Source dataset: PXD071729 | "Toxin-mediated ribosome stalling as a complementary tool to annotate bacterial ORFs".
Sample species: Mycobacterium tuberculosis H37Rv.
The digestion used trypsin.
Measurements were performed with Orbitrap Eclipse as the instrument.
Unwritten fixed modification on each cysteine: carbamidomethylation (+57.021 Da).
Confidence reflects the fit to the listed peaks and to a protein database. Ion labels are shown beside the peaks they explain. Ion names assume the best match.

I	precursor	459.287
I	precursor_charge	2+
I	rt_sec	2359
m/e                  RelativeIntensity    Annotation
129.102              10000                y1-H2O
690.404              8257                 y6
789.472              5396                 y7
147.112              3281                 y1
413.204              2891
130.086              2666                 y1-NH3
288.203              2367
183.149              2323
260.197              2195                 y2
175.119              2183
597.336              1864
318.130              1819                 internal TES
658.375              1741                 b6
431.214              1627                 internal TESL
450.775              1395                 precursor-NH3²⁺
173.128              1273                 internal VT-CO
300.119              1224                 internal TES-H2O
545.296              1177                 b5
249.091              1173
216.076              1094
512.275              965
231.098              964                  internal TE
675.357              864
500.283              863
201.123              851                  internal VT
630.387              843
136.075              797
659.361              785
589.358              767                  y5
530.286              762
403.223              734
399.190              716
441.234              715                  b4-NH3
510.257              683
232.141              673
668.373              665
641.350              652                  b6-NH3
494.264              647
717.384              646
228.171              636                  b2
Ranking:
1) KVTESLIK | very high
Modifications: none | Theoretical neutral mass: 916.5593 Da | Explained intensity: 66% | Backbone bonds with an ion: 6 of 7 | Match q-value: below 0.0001 | Protein match: DNA polymerase III subunit alpha (dnaE1, P9WNT7) | Location: 903-910 | Taxon: Mycobacterium tuberculosis | Residues the ladder does not order: E4-S5